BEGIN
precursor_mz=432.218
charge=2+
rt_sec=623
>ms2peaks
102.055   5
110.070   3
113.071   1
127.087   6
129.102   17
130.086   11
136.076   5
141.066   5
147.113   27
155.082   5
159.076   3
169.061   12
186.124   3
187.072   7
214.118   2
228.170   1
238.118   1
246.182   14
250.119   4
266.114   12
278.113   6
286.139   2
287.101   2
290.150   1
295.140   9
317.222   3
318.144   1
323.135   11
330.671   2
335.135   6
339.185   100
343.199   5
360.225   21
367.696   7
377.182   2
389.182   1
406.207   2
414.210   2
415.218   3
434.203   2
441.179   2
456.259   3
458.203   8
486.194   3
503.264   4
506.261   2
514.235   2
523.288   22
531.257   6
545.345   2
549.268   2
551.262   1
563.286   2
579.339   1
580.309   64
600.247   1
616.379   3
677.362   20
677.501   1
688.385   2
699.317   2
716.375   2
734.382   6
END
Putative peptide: EGPGYNVK (prob. 0.99)
Mods: none
Molecular formula: C38H58N10O13
Theoretical neutral mass: 862.4185 Da
Matched intensity: 87%
Bonds covered: 7 of 7
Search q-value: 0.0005
From protein: Small ribosomal subunit protein eS6 (rps6e, Q6LXY7)
Position in protein: 75-82
Taxon: Methanococcus maripaludis
Peak identities: a1 = 102.055; internal GP-CO = 127.087; y1-H2O = 129.102; y1-NH3 = 130.086; immonium Y = 136.076; y1 = 147.113; internal GP = 155.082; a2 = 159.076; b2-H2O = 169.061; internal NV-CO = 186.124; b2 = 187.072; internal NV = 214.118; y2-H2O = 228.170; y2 = 246.182; internal YN-CO = 250.119; b3-H2O = 266.114; internal YN = 278.113; internal PGY = 318.144; b4-H2O = 323.135; y6-NH3^2+ = 330.671; internal GYN = 335.135; y6^2+ = 339.185; y3-NH3 = 343.199; y3 = 360.225; y7^2+ = 367.696; internal YNV = 377.182; internal GYNV = 434.203; b5-H2O = 486.194; y4-NH3 = 506.261; y4 = 523.288; internal PGYNV = 531.257; y5-NH3 = 563.286; y5 = 580.309; b6-H2O = 600.247; y6 = 677.362; b7-H2O = 699.317; y7 = 734.382

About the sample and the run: Species listed for the study: Nitratidesulfovibrio vulgaris str. Hildenborough and Methanococcus maripaludis S2. The sample: treatment: monoculture; material: whole cells; medium: CCMA medium, anaerobic, 37 °C; time: stationary phase. Enzyme: trypsin. Fragmentation was carried out by HCD, with Orbitrap Exploris 480 as the instrument.